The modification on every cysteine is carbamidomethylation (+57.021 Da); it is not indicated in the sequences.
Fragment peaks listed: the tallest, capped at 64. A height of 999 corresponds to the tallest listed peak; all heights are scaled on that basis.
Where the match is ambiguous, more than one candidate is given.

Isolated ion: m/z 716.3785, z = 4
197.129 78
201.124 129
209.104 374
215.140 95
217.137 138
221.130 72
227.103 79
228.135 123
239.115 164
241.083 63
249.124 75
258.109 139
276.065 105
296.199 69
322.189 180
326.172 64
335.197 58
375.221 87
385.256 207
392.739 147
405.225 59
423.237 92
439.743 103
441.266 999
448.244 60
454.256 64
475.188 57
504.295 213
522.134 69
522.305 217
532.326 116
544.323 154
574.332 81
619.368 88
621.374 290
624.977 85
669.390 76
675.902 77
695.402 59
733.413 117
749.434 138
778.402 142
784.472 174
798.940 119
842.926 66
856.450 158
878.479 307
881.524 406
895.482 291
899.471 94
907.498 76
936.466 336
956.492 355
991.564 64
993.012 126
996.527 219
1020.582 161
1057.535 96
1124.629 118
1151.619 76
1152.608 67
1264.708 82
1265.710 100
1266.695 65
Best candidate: AHLTVVQELCDMDLLKTPEHFPIR (very strong, 99%)
Mods: only the fixed ones | Elemental formula: C127H204N34O37S2 | Precursor mass error: +9.8 ppm | Backbone bonds with an ion: 18 of 23 | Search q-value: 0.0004 | Measured neutral mass: 2861.485 Da | Order not fixed by the main ion series: A1-H2, P18-E19, P22-R24
Assigned peaks: [(385.256, "y3 +PIR"), (532.326, "y4 +F"), (669.390, "y5 +H"), (335.197, "y5++"), (895.482, "y7 +PE"), (448.244, "y7++"), (996.527, "y8 +T"), (1124.629, "y9 +K"), (675.902, "y11++ +LL"), (733.413, "y12++ +D"), (798.940, "y13++ +M"), (856.450, "y14++ +D"), (936.466, "y15++ +C"), (993.012, "y16++ +L"), (1057.535, "y17++ +E"), (209.104, "b2 +AH"), (322.189, "b3 +L"), (423.237, "b4 +T"), (522.305, "b5 +V"), (621.374, "b6 +V"), (749.434, "b7 +Q"), (375.221, "b7++"), (878.479, "b8 +E"), (439.743, "b8++"), (991.564, "b9 +L"), (405.225, "b4-H2O"), (504.295, "b5-H2O"), (197.129, "internal-LT-H2O"), (201.124, "internal-TV"), (215.140, "internal-LT"), (227.103, "internal-PE"), (228.135, "internal-VQ"), (258.109, "internal-QE"), (276.065, "internal-CD"), (475.188, "internal-DMDL"), (522.134, "internal-CDMD")]

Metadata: Species: Nematostella vectensis. Experimental condition: material: whole polyps (3 females pooled); strain: North Carolina population; treatment: control (20 °C, normal conditions). For digestion, trypsin was used. Spectra were recorded on Q Exactive using HCD fragmentation.